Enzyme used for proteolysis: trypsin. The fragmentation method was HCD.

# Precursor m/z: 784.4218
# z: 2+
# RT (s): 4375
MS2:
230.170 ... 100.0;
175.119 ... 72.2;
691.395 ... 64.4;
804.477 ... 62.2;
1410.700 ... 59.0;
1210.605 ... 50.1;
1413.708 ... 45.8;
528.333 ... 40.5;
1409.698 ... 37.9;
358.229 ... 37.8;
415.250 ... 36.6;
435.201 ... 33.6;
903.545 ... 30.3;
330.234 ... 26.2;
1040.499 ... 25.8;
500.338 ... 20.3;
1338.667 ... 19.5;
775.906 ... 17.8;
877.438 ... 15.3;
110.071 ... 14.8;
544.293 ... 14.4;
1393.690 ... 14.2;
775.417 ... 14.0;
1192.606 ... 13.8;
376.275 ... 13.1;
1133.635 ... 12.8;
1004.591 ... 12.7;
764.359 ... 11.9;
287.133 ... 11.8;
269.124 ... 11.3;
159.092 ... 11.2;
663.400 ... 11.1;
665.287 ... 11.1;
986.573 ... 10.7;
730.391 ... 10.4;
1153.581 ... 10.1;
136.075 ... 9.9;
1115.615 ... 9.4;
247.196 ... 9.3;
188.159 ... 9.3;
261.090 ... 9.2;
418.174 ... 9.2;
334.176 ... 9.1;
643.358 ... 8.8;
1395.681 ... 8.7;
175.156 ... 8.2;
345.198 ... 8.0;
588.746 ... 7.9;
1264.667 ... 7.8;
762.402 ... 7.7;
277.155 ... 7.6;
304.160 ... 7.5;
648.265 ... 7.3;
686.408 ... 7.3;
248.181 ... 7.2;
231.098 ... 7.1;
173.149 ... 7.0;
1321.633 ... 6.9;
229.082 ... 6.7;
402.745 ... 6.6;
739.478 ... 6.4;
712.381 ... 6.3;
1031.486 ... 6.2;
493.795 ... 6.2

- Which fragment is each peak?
  intact tag (230.17); y1 (175.12); b4 (691.40); b5 (804.48); y10 (1210.61); b3 (528.33); b1 (358.23); b2 (415.25); y3 (435.20); b6 (903.55); a1 (330.23); y8 (1040.50); a3 (500.34); prec-NH3++ (775.91); y7 (877.44); prec-H2O++ (775.42); y10-H2O (1192.61); b8 (1133.64); b7 (1004.59); y6 (764.36); y2-NH3 (287.13); a4 (663.40); y5 (665.29); b7-H2O (986.57); y9 (1153.58); Y immonium (136.08); b8-H2O (1115.62); internal EM (261.09); y3-NH3 (418.17); internal GLY (334.18); b9 (1264.67); internal LY (277.16); y2 (304.16); y5-NH3 (648.27); internal TE (231.10)

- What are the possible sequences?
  {"(tmt)-QGLYLVTEMER": "almost certain, 99%"}

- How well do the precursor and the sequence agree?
  Calc. m/z 784.4212, error +0.8 ppm.

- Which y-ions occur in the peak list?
  y1, y2, y3, y5, y6, y7, y8, y9 and y10.